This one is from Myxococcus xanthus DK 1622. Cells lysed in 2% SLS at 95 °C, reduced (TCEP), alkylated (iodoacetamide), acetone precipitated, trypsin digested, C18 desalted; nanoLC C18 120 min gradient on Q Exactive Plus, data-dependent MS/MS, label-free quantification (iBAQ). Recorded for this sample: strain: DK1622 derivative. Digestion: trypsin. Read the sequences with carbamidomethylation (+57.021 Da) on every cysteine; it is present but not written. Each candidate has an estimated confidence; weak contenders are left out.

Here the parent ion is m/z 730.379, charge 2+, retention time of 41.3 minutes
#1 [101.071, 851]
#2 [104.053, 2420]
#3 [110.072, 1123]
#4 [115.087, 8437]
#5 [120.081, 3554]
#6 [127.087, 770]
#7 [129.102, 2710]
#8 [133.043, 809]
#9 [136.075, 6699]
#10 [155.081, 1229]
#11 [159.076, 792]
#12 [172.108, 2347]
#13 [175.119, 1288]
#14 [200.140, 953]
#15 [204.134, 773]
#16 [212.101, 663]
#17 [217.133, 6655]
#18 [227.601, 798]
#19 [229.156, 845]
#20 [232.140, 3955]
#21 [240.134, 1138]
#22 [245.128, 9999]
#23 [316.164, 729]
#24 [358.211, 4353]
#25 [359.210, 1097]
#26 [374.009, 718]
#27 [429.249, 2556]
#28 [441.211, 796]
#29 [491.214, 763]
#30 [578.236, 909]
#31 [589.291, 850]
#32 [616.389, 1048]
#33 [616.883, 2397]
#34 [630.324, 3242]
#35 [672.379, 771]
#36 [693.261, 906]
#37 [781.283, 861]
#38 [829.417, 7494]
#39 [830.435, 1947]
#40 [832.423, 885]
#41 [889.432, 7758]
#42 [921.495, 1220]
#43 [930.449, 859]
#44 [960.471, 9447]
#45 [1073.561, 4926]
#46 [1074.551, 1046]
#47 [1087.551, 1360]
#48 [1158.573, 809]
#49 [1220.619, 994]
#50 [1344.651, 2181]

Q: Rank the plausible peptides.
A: AAPFIAGTAALEDGR - very strong, 99%

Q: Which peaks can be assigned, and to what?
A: 175.12 = y1, 232.14 = y2, 589.29 = y5, 832.42 = y8, 889.43 = y9, 960.47 = y10, 1073.56 = y11, 1220.62 = y12, 240.13 = b3, 115.09 = a2, 316.16 = int APF, 358.21 = int PFI, 429.25 = int APFI, 120.08 = immonium F